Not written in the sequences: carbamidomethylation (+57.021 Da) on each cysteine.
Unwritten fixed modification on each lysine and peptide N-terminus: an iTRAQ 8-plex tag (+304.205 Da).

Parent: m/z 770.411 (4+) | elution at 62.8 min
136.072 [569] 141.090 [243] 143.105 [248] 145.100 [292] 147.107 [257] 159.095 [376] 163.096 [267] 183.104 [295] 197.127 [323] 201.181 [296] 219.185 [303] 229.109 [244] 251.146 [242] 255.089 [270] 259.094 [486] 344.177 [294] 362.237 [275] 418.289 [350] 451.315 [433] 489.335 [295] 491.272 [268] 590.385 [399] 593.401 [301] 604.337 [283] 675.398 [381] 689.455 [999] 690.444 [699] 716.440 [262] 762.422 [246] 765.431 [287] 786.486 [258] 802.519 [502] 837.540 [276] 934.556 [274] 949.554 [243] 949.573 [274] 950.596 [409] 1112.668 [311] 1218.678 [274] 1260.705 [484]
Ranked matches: {"IATVLM(+15.99)YLTDVEEGGETVFPAAK": 0.90}
PTMs: oxidation on M6
Molecular formula: C125[13C]14H224N30[15N]2O43S
Theoretical neutral mass: 3077.6456 Da
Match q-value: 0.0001
Organism: Arachis hypogaea
Neutral mass: 3077.615 Da
Order not shown by the fragments: Y7-F19
Assigned peaks:
136.072 [569] [unknown] 141.090 [243] [unknown] 143.105 [248] [unknown] 145.100 [292] [unknown] 147.107 [257] [unknown] 159.095 [376] [unknown] 163.096 [267] [unknown] 183.104 [295] [unknown] 197.127 [323] [unknown] 201.181 [296] [unknown] 219.185 [303] [unknown] 229.109 [244] [unknown] 251.146 [242] [unknown] 255.089 [270] [unknown] 259.094 [486] [unknown] 344.177 [294] [unknown] 362.237 [275] [unknown] 418.289 [350] [b1] 451.315 [433] [y1] 489.335 [295] [b2] 491.272 [268] [unknown] 590.385 [399] [b3] 593.401 [301] [y3] 604.337 [283] [unknown] 675.398 [381] [unknown] 689.455 [999] [b4] 690.444 [699] [y4] 716.440 [262] [unknown] 762.422 [246] [unknown] 765.431 [287] [unknown] 786.486 [258] [unknown] 802.519 [502] [b5] 837.540 [276] [unknown] 934.556 [274] [unknown] 949.554 [243] [unknown] 949.573 [274] [b6] 950.596 [409] [unknown] 1112.668 [311] [unknown] 1218.678 [274] [unknown] 1260.705 [484] [unknown]

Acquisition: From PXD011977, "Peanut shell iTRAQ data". The specimen is from Arachis hypogaea. Sample conditions: run type: fraction series; material: shell; extract: high-pH reversed-phase peptide fraction; itraq channels: mixed treatment conditions. Enzyme used for proteolysis: trypsin. Spectra from TripleTOF 5600.